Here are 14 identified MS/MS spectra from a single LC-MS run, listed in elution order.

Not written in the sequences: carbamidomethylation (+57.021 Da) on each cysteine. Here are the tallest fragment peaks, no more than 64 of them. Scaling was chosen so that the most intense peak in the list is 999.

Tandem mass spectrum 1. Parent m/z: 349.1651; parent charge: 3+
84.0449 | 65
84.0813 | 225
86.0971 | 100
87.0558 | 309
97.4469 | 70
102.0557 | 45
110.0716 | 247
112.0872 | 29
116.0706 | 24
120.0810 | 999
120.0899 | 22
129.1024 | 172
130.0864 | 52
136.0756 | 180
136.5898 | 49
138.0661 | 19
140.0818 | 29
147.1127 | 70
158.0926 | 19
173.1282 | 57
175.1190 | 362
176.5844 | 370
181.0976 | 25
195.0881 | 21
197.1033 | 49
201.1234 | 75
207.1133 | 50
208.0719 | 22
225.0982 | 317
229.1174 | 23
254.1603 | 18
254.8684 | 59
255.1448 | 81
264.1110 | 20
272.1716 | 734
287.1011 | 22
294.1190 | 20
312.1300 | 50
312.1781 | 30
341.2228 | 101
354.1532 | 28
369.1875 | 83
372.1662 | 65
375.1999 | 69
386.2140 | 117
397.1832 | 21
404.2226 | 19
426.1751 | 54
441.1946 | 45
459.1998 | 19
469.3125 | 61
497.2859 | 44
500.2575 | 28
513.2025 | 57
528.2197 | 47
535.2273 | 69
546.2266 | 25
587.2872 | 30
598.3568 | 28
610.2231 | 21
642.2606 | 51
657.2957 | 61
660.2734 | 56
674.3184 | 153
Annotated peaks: 120.0810 (imm(F)); 272.1716 (y2); 175.1190 (y1); 225.0982 (internal SH); 87.0558 (imm(N)); 110.0716 (imm(H)); 674.3184 (y6); 386.2140 (y3); 369.1875 (y3-NH3); 255.1448 (y2-NH3); 372.1662 (b3); 657.2957 (y6-NH3); 660.2734 (b6); 426.1751 (internal HSSN); 642.2606 (b6-H2O); 207.1133 (a2); 312.1300 (internal SHS); 136.5898 (y2²⁺); 197.1033 (internal SH-CO); 528.2197 (b5-H2O); 587.2872 (y5); 112.0872 (imm(R-NH3)); 500.2575 (y4); 354.1532 (b3-H2O); 546.2266 (b5); 294.1190 (internal SHS-H2O); 459.1998 (b4); 158.0926 (y1-NH3); 254.1603 (y2-H2O)
Rank 1: FSHSSNNPR
Assignment confidence: secure, 99%
Mods: none; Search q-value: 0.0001; Precursor neutral mass: 1044.473 Da; Stretches of unproven order: F1-H3

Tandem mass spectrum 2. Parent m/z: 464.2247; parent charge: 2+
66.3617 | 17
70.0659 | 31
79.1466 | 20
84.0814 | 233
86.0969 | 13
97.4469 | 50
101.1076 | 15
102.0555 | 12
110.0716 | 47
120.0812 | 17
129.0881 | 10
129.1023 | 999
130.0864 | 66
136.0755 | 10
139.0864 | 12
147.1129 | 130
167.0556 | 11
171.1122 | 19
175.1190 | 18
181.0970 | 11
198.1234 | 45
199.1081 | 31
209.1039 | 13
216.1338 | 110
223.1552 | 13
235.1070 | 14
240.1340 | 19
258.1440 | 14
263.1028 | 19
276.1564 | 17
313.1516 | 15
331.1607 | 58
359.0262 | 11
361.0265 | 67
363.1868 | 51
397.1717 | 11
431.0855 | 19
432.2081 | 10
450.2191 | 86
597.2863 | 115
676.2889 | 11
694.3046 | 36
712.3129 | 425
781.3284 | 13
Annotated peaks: 129.1023 (y1-H2O); 712.3129 (y6); 84.0814 (imm(K-NH3)); 147.1129 (y1); 597.2863 (y5); 216.1338 (b2); 450.2191 (y4); 130.0864 (y1-NH3); 331.1607 (b3); 363.1868 (y3); 198.1234 (b2-H2O); 694.3046 (y6-H2O); 199.1081 (b2-NH3); 263.1028 (internal DF); 276.1564 (y2); 120.0812 (imm(F)); 101.1076 (imm(K)); 313.1516 (b3-H2O); 258.1440 (y2-H2O); 235.1070 (internal FS); 781.3284 (b7); 102.0555 (imm(E)); 432.2081 (y4-H2O)
Rank 1: SKDFSSEK
Assignment confidence: secure, 99%
Mods: none; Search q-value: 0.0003; Precursor neutral mass: 926.435 Da; Stretches of unproven order: S1-K2

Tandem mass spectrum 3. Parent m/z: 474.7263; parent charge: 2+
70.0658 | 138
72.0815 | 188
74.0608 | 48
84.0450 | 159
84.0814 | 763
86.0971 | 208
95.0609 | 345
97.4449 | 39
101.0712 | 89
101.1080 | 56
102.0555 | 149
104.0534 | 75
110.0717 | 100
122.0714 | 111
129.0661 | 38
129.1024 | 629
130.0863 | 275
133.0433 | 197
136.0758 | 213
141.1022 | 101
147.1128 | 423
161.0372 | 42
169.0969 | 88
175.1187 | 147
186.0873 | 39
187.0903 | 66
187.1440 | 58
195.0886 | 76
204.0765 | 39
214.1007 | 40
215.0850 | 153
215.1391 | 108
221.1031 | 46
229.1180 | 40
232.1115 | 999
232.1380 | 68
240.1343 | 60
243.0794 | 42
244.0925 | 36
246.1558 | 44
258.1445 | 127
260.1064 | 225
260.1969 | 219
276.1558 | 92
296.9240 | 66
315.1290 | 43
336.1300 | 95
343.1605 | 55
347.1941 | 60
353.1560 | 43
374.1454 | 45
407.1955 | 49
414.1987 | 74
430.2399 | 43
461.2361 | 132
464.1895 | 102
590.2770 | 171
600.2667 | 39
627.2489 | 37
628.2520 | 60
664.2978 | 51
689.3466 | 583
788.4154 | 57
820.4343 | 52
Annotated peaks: 232.1115 (a2); 84.0814 (imm(K-NH3)); 129.1024 (y1-H2O); 689.3466 (y6); 147.1128 (y1); 130.0863 (y1-NH3); 260.1064 (b2); 133.0433 (a1); 72.0815 (imm(V)); 590.2770 (y5); 84.0450 (imm(E-H2O)); 102.0555 (imm(E)); 461.2361 (y4); 258.1445 (y2-H2O); 276.1558 (y2); 414.1987 (internal VENA); 347.1941 (y3); 788.4154 (y7); 101.1080 (imm(K)); 343.1605 (internal VEN); 315.1290 (internal ENA)
Rank 1: CVVENAEK
Assignment confidence: secure, 99%
Mods: only the fixed ones; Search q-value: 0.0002; Precursor neutral mass: 947.438 Da; Stretches of unproven order: none

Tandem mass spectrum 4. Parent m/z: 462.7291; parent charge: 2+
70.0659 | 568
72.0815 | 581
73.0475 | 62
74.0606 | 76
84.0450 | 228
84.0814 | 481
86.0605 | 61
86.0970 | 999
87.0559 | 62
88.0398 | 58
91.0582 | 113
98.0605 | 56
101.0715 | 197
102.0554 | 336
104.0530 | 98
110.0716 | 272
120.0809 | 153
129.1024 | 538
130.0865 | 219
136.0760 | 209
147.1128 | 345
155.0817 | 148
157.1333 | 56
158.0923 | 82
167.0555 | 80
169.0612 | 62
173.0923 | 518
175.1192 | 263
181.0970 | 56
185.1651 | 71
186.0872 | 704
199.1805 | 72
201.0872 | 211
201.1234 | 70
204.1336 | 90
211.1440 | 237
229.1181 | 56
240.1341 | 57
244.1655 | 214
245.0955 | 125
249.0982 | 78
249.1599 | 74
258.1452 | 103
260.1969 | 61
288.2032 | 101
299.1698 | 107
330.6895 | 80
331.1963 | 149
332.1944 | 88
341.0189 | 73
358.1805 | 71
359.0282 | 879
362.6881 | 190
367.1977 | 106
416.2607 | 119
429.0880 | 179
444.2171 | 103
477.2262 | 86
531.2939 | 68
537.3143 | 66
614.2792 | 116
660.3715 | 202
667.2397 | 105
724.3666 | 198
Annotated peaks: 86.0970 (imm(L/I)); 70.0659 (imm(P)); 129.1024 (y1-H2O); 173.0923 (a2); 84.0814 (imm(K-NH3)); 147.1128 (y1); 102.0554 (imm(E)); 84.0450 (imm(E-H2O)); 130.0865 (y1-NH3); 201.0872 (b2); 136.0760 (imm(Y)); 660.3715 (y6-CH4SO); 724.3666 (y6); 362.6881 (y6²⁺); 367.1977 (y3); 104.0530 (imm(M)); 204.1336 (y2); 330.6895 (y6-CH4SO²⁺); 358.1805 (internal PM(+15.99)I)
Rank 1: AEPM(+15.99)IYGK
Assignment confidence: probable, 95%
Mods: oxidation on M4; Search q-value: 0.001; Precursor neutral mass: 923.444 Da; Stretches of unproven order: A1-E2, P3-I5

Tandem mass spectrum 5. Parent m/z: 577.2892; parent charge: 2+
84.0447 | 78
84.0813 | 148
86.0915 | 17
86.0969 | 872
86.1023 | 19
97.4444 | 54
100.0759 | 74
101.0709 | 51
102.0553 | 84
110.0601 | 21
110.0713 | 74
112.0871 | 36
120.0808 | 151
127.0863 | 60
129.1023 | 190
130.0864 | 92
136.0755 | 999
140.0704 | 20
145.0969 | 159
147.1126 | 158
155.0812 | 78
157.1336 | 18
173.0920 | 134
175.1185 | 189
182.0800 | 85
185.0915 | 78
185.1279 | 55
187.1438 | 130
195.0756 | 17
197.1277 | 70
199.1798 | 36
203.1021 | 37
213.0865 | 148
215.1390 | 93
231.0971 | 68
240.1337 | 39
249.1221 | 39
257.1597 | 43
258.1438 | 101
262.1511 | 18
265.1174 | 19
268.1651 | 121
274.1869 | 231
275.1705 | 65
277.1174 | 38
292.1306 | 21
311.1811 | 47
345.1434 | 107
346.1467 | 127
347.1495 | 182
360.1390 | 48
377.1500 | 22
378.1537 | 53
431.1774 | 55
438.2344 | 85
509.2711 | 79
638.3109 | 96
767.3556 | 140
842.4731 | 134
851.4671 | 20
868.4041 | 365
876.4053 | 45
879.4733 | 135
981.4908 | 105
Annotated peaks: 136.0755 (imm(Y)); 86.0969 (imm(L/I)); 868.4041 (y7); 129.1023 (y1-H2O); 145.0969 (a2); 147.1126 (y1); 213.0865 (internal TE-H2O); 84.0813 (imm(K-NH3)); 767.3556 (y6); 173.0920 (b2); 187.1438 (internal TI-CO); 268.1651 (b3-H2O); 981.4908 (y8); 258.1438 (y2-NH3); 638.3109 (y5); 215.1390 (internal TI); 130.0864 (y1-NH3); 438.2344 (y3); 102.0553 (imm(E)); 509.2711 (y4); 155.0812 (b2-H2O); 84.0447 (imm(E-H2O)); 197.1277 (internal TI-H2O); 231.0971 (internal TE); 275.1705 (y2); 431.1774 (internal TEEA); 101.0709 (imm(Q)); 360.1390 (internal TEE); 257.1597 (y2-H2O); 203.1021 (internal TE-CO); 292.1306 (internal YQ)
Rank 1: ATITEEAYQK
Assignment confidence: secure, 99%
Mods: none; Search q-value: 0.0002; Precursor neutral mass: 1152.564 Da; Stretches of unproven order: A1-T2

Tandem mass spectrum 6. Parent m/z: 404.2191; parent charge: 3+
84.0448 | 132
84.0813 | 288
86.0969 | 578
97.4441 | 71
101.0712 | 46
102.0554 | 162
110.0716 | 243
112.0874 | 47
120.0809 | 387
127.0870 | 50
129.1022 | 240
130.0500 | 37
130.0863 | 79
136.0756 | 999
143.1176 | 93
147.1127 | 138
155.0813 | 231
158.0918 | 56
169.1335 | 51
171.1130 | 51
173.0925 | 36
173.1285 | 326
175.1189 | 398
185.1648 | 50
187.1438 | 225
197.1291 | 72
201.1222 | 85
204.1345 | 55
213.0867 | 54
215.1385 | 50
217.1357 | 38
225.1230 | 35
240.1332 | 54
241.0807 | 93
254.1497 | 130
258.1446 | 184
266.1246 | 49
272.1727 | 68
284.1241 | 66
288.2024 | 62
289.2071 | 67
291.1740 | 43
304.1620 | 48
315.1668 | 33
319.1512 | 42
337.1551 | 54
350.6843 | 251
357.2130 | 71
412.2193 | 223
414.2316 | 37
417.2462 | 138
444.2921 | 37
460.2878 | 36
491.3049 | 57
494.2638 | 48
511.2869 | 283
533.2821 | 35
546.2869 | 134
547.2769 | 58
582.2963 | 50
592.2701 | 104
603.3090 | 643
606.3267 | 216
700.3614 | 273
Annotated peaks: 603.3090 (y5); 86.0969 (imm(L/I)); 175.1189 (y1); 84.0813 (imm(K-NH3)); 511.2869 (b5); 700.3614 (y6); 350.6843 (y6²⁺); 412.2193 (b4); 258.1446 (b2); 102.0554 (imm(E)); 417.2462 (y3); 546.2869 (y4); 84.0448 (imm(E-H2O)); 254.1497 (internal PGV); 284.1241 (internal EPG); 158.0918 (y1-NH3); 240.1332 (b2-H2O); 304.1620 (y2); 494.2638 (b5-NH3); 112.0874 (imm(R-NH3))
Rank 1: KEPGVPGELER
Assignment confidence: secure, 99%
Mods: none; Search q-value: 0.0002; Precursor neutral mass: 1209.635 Da; Stretches of unproven order: K1-E2, P3-G4

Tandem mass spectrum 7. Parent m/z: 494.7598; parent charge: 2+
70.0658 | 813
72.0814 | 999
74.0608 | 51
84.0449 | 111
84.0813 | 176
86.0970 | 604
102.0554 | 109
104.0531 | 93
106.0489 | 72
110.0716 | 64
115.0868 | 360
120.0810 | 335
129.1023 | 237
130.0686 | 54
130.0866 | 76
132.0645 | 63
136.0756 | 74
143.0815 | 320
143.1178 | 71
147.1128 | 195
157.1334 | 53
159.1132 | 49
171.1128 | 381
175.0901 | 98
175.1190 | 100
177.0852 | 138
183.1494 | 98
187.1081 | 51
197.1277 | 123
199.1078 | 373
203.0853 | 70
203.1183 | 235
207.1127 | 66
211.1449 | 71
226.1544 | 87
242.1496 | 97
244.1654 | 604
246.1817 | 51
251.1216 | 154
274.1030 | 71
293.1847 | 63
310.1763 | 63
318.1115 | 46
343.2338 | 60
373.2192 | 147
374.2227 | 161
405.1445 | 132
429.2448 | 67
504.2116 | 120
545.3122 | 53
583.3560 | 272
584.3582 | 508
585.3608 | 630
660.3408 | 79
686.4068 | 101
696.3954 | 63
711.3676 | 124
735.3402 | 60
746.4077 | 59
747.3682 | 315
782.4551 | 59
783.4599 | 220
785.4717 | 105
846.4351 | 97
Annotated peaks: 72.0814 (imm(V)); 70.0658 (imm(P)); 244.1654 (y2); 115.0868 (a2); 143.0815 (b2); 747.3682 (y7); 129.1023 (y1-H2O); 147.1128 (y1); 84.0813 (imm(K-NH3)); 405.1445 (internal SDAM); 242.1496 (b3); 846.4351 (y8); 104.0531 (imm(M)); 226.1544 (y2-H2O); 660.3408 (y6); 130.0866 (y1-NH3); 274.1030 (internal SDA); 343.2338 (y3); 545.3122 (y5); 318.1115 (internal DAM)
Rank 1: AAVSDAMVPK
Assignment confidence: secure, 99%
Mods: none; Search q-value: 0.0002; Precursor neutral mass: 987.505 Da; Stretches of unproven order: A6-M7

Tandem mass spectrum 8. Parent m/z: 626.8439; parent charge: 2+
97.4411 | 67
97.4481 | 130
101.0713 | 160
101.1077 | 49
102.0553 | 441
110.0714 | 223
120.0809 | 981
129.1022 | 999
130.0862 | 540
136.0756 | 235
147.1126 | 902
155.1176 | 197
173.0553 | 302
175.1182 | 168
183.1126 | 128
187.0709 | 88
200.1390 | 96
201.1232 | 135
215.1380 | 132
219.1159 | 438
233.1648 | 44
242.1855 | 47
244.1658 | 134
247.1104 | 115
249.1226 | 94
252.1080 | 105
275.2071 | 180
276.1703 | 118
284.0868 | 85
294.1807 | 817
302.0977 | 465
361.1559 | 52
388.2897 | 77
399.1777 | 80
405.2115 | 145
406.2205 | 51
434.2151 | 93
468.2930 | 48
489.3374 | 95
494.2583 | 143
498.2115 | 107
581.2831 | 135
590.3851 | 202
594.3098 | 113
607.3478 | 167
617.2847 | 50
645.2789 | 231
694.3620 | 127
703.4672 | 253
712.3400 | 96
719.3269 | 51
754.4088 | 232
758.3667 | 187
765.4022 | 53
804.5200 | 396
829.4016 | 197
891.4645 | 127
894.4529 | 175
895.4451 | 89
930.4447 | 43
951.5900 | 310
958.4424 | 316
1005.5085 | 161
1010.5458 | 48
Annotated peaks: 129.1022 (y1-H2O); 120.0809 (imm(F)); 147.1126 (y1); 130.0862 (y1-NH3); 302.0977 (b3); 102.0553 (imm(E)); 804.5200 (y7); 951.5900 (y8); 173.0553 (b2); 703.4672 (y6); 590.3851 (y5); 275.2071 (y2); 489.3374 (y4); 284.0868 (b3-H2O); 388.2897 (y3); 101.1077 (imm(K))
Rank 1: DGEFTLTTLKK
Assignment confidence: secure, 99%
Mods: none; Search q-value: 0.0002; Precursor neutral mass: 1251.673 Da; Stretches of unproven order: D1-G2

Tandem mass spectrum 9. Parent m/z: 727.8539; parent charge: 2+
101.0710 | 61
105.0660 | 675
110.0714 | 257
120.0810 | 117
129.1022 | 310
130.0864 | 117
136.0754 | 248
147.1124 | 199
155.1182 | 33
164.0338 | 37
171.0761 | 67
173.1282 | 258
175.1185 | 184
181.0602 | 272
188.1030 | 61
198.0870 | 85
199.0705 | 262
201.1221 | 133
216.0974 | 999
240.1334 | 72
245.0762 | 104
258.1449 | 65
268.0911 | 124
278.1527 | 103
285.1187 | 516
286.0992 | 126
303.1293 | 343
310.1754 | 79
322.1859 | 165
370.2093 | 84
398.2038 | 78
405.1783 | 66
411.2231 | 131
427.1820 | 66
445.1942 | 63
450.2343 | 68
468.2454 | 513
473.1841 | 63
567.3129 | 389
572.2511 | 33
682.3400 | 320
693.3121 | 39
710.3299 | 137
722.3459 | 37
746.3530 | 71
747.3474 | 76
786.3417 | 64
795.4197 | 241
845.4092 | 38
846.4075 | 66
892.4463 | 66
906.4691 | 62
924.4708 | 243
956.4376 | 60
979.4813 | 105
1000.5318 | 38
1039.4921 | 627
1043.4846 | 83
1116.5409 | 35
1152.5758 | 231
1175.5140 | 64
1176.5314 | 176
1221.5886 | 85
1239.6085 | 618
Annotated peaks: 216.0974 (b2); 1039.4921 (y9); 1239.6085 (y11); 285.1187 (b3-H2O); 468.2454 (y4); 567.3129 (y5); 303.1293 (b3); 682.3400 (y6); 129.1022 (y1-H2O); 199.0705 (b2-NH3); 173.1282 (internal SI-CO); 136.0754 (imm(Y)); 924.4708 (y8); 795.4197 (y7); 1152.5758 (y10); 147.1124 (y1); 201.1221 (internal SI); 411.2231 (y3); 286.0992 (b3-NH3); 130.0864 (y1-NH3); 245.0762 (internal DE); 198.0870 (b2-H2O); 1221.5886 (y11-H2O); 310.1754 (y2); 398.2038 (b4-H2O); 240.1334 (internal VGT-H2O); 450.2343 (y4-H2O); 258.1449 (internal VGT); 473.1841 (internal DEID); 445.1942 (internal SIDE); 101.0710 (imm(Q)); 188.1030 (a2)
Rank 1: SQSIDEIDVGTYK
Assignment confidence: secure, 99%
Mods: none; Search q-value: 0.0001; Precursor neutral mass: 1453.693 Da; Stretches of unproven order: S1-Q2

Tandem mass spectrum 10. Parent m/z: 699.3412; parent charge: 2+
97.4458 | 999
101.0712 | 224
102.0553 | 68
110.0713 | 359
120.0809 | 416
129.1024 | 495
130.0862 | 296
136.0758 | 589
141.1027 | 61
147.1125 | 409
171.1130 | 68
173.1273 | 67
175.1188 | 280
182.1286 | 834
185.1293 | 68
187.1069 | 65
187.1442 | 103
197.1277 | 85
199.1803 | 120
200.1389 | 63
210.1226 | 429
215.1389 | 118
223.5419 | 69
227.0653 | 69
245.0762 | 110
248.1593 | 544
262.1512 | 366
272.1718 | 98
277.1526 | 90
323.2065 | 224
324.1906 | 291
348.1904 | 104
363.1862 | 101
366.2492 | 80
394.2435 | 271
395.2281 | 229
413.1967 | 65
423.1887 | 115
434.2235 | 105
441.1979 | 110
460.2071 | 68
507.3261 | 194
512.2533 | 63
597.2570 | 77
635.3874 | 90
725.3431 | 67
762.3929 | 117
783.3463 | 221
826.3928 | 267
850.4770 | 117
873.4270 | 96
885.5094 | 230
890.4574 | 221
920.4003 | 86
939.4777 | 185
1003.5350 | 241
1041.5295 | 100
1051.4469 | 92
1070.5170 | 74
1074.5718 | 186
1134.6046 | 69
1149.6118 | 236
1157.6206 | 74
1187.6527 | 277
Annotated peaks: 129.1024 (y1-H2O); 120.0809 (imm(F)); 147.1125 (y1); 130.0862 (y1-NH3); 826.3928 (y7); 101.0712 (imm(Q)); 939.4777 (y8); 441.1979 (b4-H2O); 245.0762 (b2); 227.0653 (b2-H2O); 102.0553 (a1); 725.3431 (y6); 512.2533 (y9-NH3²⁺)
Rank 1: EDLTLTTSDFQK
Assignment confidence: probable, 90%
Mods: none; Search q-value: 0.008; Precursor neutral mass: 1396.668 Da; Stretches of unproven order: E1-D2, L3-T4, T7-Q11

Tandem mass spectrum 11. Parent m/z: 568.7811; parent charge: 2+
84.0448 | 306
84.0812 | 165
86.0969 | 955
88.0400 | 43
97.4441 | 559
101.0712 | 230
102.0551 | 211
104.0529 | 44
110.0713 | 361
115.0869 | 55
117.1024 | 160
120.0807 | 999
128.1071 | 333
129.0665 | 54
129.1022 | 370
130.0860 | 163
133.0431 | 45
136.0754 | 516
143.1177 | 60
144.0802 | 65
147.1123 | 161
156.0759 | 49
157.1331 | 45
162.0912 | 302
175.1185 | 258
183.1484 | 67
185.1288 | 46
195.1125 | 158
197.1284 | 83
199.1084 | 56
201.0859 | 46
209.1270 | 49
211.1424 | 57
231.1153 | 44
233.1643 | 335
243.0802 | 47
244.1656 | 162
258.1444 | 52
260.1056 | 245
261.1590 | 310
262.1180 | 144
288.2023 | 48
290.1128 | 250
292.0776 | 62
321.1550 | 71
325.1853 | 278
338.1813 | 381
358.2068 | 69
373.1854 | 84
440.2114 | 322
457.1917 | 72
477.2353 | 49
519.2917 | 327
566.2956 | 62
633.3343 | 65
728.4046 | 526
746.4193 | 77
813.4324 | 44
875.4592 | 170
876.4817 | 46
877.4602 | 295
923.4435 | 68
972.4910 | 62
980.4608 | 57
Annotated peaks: 120.0807 (imm(F)); 86.0969 (imm(L/I)); 129.1022 (y1-H2O); 519.2917 (y4); 84.0448 (imm(Q-NH3)); 877.4602 (y7); 325.1853 (internal LNP); 260.1056 (b2); 101.0712 (imm(Q)); 84.0812 (imm(K-NH3)); 130.0860 (y1-NH3); 147.1123 (y1); 373.1854 (internal PFQ); 746.4193 (y6); 633.3343 (y5); 258.1444 (y2-NH3); 133.0431 (imm(C(cam))); 104.0529 (imm(M))
Rank 1: VCMLNPFQK
Assignment confidence: secure, 99%
Mods: only the fixed ones; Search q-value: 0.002; Precursor neutral mass: 1135.548 Da; Stretches of unproven order: V1-C2, P6-Q8

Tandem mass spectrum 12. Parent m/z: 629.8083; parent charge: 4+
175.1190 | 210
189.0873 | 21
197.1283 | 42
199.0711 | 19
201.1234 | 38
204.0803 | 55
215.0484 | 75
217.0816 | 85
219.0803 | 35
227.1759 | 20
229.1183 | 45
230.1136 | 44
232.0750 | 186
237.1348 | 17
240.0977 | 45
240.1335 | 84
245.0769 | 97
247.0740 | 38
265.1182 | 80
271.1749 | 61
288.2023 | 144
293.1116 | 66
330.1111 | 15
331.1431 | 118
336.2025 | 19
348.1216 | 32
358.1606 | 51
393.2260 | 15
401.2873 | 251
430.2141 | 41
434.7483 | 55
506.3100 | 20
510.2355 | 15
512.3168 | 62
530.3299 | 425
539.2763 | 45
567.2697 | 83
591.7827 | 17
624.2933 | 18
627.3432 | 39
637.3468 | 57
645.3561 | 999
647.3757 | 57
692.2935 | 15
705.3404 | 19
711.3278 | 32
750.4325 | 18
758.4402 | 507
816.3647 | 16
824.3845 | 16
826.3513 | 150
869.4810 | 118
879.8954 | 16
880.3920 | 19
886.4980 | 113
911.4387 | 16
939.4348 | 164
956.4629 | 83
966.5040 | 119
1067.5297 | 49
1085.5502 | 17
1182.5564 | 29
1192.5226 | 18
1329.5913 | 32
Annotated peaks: 645.3561 (y5); 758.4402 (y6); 530.3299 (y4); 401.2873 (y3); 175.1190 (y1); 232.0750 (b2); 939.4348 (b9); 826.3513 (b8); 288.2023 (y2); 331.1431 (b3); 869.4810 (y7-NH3); 886.4980 (y7); 245.0769 (internal DE); 217.0816 (internal SE); 567.2697 (b5); 512.3168 (y4-H2O); 271.1749 (y2-NH3); 434.7483 (y7-H2O²⁺); 204.0803 (a2); 358.1606 (internal LDE); 1067.5297 (b10); 229.1183 (internal DL); 539.2763 (a5); 430.2141 (b4); 627.3432 (y5-H2O); 201.1234 (internal DL-CO); 247.0740 (internal DM); 219.0803 (internal DM-CO); 348.1216 (internal DMT); 711.3278 (b7); 1182.5564 (b11); 189.0873 (internal TS); 227.1759 (internal IL); 199.0711 (internal SE-H2O); 880.3920 (b16²⁺ 13C); 336.2025 (internal VVH); 624.2933 (b6); 591.7827 (b11²⁺); 237.1348 (internal VH); 1085.5502 (y9-NH3); 879.8954 (b16²⁺); 911.4387 (a9); 330.1111 (internal DMT-H2O); 393.2260 (internal VVHG)
Rank 1: ACVVHGSDLKDMTSEQLDEILR
Assignment confidence: secure, 99%
Mods: only the fixed ones; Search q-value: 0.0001; Precursor neutral mass: 2515.204 Da; Stretches of unproven order: A1-C2, M12-E15

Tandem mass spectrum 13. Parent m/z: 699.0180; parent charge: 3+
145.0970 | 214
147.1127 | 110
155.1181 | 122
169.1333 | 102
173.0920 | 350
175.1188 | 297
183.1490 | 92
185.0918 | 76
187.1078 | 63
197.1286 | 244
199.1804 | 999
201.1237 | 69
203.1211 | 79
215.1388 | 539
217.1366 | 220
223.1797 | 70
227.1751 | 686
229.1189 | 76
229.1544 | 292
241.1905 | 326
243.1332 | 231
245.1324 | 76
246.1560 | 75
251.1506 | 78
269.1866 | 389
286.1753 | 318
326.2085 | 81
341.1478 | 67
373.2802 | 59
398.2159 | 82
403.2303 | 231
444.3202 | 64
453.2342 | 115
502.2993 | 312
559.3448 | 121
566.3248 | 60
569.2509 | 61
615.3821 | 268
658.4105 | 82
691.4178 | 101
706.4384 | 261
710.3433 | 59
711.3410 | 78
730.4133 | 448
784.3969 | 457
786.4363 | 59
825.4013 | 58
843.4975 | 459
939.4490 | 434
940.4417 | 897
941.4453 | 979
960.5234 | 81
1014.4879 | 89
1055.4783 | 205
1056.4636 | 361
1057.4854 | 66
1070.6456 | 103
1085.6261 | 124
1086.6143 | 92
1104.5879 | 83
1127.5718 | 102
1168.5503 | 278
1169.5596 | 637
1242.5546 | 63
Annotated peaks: 173.0920 (b2); 286.1753 (b3); 145.0970 (a2); 559.3448 (y5); 147.1127 (y1); 1104.5879 (y11); 658.4105 (y6); 444.3202 (y4); 373.2802 (y3)
Rank 1: TALMLACETGSSNTVDALIK
Assignment confidence: probable, 90%
Mods: only the fixed ones; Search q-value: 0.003; Precursor neutral mass: 2094.032 Da; Stretches of unproven order: T1-A2, M4-T9, G10-T14

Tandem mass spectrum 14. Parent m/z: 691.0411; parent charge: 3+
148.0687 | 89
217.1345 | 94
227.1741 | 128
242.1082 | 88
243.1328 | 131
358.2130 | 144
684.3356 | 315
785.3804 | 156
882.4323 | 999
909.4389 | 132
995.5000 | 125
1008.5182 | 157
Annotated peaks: 882.4323 (y8); 684.3356 (y6); 785.3804 (y7); 358.2130 (internal PFL); 243.1328 (b2); 227.1741 (internal LI); 995.5000 (y9)
Rank 1: ELISLYPFLLPTSSSFTR
Assignment confidence: probable, 90%
Mods: none; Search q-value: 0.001; Precursor neutral mass: 2070.101 Da; Stretches of unproven order: E1-L2, I3-L9, S13-R18

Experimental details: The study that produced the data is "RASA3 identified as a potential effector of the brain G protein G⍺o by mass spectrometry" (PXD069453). Sample origin: Mus musculus. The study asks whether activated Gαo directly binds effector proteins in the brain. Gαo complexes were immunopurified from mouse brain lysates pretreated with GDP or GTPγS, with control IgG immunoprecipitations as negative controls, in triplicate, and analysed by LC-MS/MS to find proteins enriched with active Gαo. Sample details: material: whole brain lysate immunoprecipitate; treatment: anti-Gαo IP, GTPγS; dose: 100 µM nucleotide; extract: gel plug in-gel tryptic digest. Proteolysis was carried out with trypsin. Spectra were recorded on Q Exactive Plus using HCD fragmentation.